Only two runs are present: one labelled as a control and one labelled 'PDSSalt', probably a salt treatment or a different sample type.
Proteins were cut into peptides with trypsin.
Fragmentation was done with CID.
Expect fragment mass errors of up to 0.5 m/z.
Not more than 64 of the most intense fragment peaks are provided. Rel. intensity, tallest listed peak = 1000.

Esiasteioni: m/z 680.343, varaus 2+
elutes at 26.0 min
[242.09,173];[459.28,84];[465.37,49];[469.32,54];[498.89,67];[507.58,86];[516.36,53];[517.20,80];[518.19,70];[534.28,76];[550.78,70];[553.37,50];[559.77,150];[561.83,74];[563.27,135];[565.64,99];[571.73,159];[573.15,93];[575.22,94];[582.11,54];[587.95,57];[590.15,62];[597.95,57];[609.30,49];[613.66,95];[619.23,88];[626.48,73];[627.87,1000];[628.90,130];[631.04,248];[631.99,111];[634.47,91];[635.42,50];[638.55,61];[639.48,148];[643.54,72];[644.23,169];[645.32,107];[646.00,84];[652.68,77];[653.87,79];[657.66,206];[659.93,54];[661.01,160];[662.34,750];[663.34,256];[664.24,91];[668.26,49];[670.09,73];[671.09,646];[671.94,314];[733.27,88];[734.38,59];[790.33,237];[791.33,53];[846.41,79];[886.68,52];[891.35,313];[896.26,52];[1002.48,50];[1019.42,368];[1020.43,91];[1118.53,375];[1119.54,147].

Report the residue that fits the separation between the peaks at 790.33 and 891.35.
Delta = 101.02; match: threonine (T) (residue mass 101.05).

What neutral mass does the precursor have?
A neutral mass of 1358.671 Da follows from (m/z − 1.00728) × 2.

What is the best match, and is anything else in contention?
IQVQTGNC[Carbamidomethyl]GQVR - 99%

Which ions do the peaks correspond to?
b2 = 242.09; y4 = 459.28; b4 = 469.32; b5-NH3 = 553.37; y10²⁺ = 559.77; b6-H2O = 609.30; y5 = 619.23; precursor-H2O²⁺ = 671.09; y6 = 733.27; y7 = 790.33; y7 13C = 791.33; y8 = 891.35; y9-NH3 = 1002.48; y9 = 1019.42; y9 13C = 1020.43; y10 = 1118.53; y10 13C = 1119.54